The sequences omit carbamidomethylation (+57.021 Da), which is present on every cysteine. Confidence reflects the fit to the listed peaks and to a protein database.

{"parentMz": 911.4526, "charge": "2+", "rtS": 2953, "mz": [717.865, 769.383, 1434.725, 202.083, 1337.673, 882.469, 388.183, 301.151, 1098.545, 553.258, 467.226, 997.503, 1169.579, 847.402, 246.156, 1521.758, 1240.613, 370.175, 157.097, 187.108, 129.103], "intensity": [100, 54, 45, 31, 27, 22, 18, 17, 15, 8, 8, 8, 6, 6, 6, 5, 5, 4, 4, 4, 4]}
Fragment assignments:
- 246.156: y2
- 769.383: y7
- 882.469: y8
- 997.503: y9
- 1098.545: y10
- 1169.579: y11
- 1240.613: y12
- 1337.673: y13
- 1434.725: y14
- 717.865: y14^2
- 1521.758: y15
- 202.083: b2
- 301.151: b3
- 388.183: b4
- 370.175: b4-18
- 467.226: b5-18
- 187.108: internal VS
ID: SNVSPPAATDLPPEAEAR
Confidence: firm, 99%
Precursor mass error: +0.1 ppm | From protein: Gamma-glutamyl kinase (Pden_3871, A1B8U3) | Position in protein: 165-182

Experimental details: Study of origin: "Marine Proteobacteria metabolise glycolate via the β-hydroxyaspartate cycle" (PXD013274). The sample was prepared from Paracoccus denitrificans PD1222. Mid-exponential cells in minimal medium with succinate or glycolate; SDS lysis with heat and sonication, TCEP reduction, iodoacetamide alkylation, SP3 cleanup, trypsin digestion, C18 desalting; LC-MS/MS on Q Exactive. Sample details: strain: PD1222; material: cells; time: mid-exponential phase; extract: SDS lysate, tryptic peptides (SP3). The digestion used trypsin. Acquisition instrument: Q Exactive.